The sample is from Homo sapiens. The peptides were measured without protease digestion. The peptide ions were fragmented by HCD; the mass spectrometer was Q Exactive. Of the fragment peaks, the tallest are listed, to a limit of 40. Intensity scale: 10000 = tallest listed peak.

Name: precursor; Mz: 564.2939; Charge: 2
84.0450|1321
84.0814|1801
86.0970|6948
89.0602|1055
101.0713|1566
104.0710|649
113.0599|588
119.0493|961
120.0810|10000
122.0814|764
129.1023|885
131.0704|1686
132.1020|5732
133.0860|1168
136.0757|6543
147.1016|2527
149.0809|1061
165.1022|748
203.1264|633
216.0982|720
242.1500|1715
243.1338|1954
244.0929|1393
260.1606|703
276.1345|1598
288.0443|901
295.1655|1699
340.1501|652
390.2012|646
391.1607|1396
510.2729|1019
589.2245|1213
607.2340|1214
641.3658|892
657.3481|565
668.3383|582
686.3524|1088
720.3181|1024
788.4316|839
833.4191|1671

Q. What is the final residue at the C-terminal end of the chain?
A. It is leucine or isoleucine (L/I).

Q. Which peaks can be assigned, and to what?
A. 132.10: y1 +L, 295.17: y2 +Y, 641.37: y5 +KAF, 788.43: y6 +F, 340.15: b3 +(-17.03)-QEV, 686.35: b6 +FKA, 833.42: b7 +F, 668.34: b6-18, 84.05: a1, 510.27: KAFY internal, 84.08: imm K-17, 86.10: imm L/I, 101.07: imm Q, 120.08: imm F, 136.08: imm Y

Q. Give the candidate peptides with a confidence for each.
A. (-17.03)-QEVFKAFYL
Assignment confidence: 0.99